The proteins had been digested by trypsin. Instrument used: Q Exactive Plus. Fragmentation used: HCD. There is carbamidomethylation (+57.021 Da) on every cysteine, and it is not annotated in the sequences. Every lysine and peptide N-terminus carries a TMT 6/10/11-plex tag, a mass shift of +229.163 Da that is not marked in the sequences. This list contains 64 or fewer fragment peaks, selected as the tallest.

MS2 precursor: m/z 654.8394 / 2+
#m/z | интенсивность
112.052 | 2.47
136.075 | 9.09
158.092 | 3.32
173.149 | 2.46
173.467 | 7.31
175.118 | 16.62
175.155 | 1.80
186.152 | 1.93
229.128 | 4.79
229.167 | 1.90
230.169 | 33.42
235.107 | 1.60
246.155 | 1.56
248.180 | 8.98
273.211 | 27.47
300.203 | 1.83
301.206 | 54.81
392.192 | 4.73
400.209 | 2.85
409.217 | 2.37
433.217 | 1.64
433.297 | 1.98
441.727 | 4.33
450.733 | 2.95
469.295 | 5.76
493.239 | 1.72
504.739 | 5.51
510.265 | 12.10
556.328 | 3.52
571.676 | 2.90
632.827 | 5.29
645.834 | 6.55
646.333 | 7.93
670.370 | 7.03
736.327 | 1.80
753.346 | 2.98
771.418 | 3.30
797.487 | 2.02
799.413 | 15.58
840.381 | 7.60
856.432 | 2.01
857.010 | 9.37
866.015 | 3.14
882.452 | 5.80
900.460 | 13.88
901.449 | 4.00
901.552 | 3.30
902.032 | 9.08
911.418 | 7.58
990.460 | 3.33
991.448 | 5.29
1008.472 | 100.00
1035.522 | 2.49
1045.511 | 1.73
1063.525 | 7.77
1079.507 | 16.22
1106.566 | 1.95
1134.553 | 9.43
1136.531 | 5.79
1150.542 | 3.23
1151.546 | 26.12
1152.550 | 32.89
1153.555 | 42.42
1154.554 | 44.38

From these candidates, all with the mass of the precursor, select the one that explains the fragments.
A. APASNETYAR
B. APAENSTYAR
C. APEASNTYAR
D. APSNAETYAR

A - APASNETYAR.

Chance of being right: 99%
Ion assignments: y1 = 175.118, y2 = 246.155, y3 = 409.217, y4 = 510.265, y6 = 753.346, y7 = 840.381, y8 = 911.418, y9 = 1008.472, y9²⁺ = 504.739, b1 = 301.206, b3 = 469.295, b4 = 556.328, b5 = 670.370, b6 = 799.413, b7 = 900.460, b8 = 1063.525, b9 = 1134.553, y1-NH3 = 158.092, y2-NH3 = 229.128, y3-NH3 = 392.192, y4-NH3 = 493.239, y6-NH3 = 736.327, y9-H2O = 990.460, y9-NH3 = 991.448, b7-H2O = 882.452, b8-H2O = 1045.511, a1 = 273.211, a6 = 771.418, a8 = 1035.522, a9 = 1106.566, precursor-H2O²⁺ = 645.834, int. YA = 235.107, imm(Y) = 136.075, tag ion = 230.169, precursor-H2O²⁺ 13C = 646.333